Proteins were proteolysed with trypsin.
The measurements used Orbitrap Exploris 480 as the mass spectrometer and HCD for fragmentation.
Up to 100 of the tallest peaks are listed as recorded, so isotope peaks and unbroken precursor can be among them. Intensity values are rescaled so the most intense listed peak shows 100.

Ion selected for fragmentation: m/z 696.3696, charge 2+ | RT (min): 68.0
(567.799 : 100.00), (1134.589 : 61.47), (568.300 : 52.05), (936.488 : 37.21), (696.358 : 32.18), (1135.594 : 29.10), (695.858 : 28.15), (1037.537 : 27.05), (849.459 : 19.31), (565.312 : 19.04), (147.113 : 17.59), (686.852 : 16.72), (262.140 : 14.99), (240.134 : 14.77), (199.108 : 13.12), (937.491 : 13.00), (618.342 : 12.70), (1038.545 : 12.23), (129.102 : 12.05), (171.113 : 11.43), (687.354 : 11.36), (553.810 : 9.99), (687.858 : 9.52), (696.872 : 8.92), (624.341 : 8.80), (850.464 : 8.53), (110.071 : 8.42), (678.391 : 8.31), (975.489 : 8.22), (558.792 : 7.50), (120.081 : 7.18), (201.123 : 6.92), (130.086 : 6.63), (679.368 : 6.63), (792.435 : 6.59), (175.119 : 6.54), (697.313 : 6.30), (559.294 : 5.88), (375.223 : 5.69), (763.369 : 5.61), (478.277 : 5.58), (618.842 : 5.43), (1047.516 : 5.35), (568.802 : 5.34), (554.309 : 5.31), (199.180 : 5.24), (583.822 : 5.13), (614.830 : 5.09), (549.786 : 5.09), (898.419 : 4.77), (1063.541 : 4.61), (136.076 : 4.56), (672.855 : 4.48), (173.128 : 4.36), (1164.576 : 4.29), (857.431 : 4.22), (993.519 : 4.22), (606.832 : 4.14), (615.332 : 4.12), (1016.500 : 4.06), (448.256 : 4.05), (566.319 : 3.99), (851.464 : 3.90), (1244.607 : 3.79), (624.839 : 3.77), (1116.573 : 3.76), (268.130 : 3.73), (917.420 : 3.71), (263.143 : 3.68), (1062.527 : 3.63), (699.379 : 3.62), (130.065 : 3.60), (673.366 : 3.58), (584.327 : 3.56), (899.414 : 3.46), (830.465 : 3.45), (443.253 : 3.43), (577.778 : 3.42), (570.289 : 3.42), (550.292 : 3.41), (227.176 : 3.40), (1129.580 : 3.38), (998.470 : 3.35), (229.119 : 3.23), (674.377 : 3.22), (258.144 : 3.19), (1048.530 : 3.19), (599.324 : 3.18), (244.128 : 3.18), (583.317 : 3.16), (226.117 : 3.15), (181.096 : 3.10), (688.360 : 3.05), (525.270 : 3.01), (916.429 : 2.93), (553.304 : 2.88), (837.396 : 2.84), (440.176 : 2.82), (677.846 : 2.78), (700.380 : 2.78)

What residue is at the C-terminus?
R, that is, arginine.

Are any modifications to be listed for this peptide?
No, nothing to report.

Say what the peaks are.
F immonium (120.081); internal PT-CO (171.113); internal SL-CO (173.128); y1 (175.119); internal PT-H2O (181.096); internal PT (199.108); internal SL (201.123); b3-H2O (240.134); b3 (258.144); y4 (478.277); b6-H2O (525.270); y11-H2O++ (558.792); y11-H2O++ isotope (559.294); y5 (565.312); y5 isotope (566.319); y11++ (567.799); y11++ isotope (568.300); y11++ 2nd isotope (568.802); internal PTSGNI (570.289); y12++ (624.341); y12++ isotope (624.839); y6 (678.391); y7 (792.435); y8 (849.459); y8 isotope (850.464); y8 2nd isotope (851.464); y9 (936.488); y9 isotope (937.491); y10 (1037.537); y10 isotope (1038.545); y11-H2O (1116.573); y11 (1134.589); y11 isotope (1135.594)

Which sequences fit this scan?
GSLPTSGNISGFVR
Est. probability: 99%

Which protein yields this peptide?
Dual E2 ubiquitin-conjugating enzyme/E3 ubiquitin-protein ligase BIRC6 (Birc6, A0A0G2JZ53), residues 3886 to 3899.

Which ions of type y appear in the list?
y1, y4, y5, y6, y7, y8, y9, y10, y11 and y12.

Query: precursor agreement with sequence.
The expected m/z is 696.3675, making the error +3.0 ppm.

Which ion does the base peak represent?
m/z 567.799 = y11++; the last 11 residues (PTSGNISGFVR), charge 2+.